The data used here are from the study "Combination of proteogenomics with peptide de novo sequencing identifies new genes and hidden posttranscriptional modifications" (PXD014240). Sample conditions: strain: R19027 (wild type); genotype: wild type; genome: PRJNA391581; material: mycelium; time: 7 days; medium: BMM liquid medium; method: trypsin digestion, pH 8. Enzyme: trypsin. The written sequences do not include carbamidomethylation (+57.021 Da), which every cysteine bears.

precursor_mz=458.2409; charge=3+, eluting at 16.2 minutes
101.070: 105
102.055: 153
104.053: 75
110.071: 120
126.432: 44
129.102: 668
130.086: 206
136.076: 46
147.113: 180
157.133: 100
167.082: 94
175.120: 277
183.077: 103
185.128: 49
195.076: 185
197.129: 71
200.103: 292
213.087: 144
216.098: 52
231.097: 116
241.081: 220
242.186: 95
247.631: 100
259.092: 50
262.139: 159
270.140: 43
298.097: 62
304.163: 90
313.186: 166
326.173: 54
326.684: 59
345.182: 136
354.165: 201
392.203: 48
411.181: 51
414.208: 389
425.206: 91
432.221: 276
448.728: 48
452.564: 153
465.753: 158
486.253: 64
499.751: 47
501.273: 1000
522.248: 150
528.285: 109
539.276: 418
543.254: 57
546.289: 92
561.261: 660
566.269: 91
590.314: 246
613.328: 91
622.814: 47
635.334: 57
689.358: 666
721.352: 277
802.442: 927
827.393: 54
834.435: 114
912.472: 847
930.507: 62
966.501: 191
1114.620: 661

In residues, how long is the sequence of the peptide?
Length: 11 residues.

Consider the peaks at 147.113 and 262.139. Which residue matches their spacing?
The gap amounts to 115.026; the matching residue is aspartate (D) at residue mass 115.027.

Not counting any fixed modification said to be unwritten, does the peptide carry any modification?
None.

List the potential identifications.
1. KLCHLMTNIDK	99%

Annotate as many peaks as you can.
y_1-H2O = 129.10, b_4 = 539.28, y_6 = 721.35, y_5 = 590.31, y_1-NH3 = 130.09, y_1 = 147.11, y_2 = 262.14, parent-NH3+++ = 452.56, b_4-NH3 = 522.25, imm(H) = 110.07, y_7 = 834.44, b_2 = 242.19, y_9++ = 566.27, imm(M) = 104.05, y_8++ = 486.25, b_5++ = 326.68, b_5-NH3 = 635.33, int. LCH = 411.18, b_6++ = 392.20, b_8++ = 499.75, y_10++ = 622.81, b_4++ = 270.14
Further peaks fit a co-eluting peptide: EELAQLKEQER, 3+, precursor 458.24. Ions: y_1 = 175.12, b_2 = 259.09, y_2 = 304.16, y_3 = 432.22, y_4 = 561.26, y_5 = 689.36, y_6 = 802.44, y_9 = 1114.62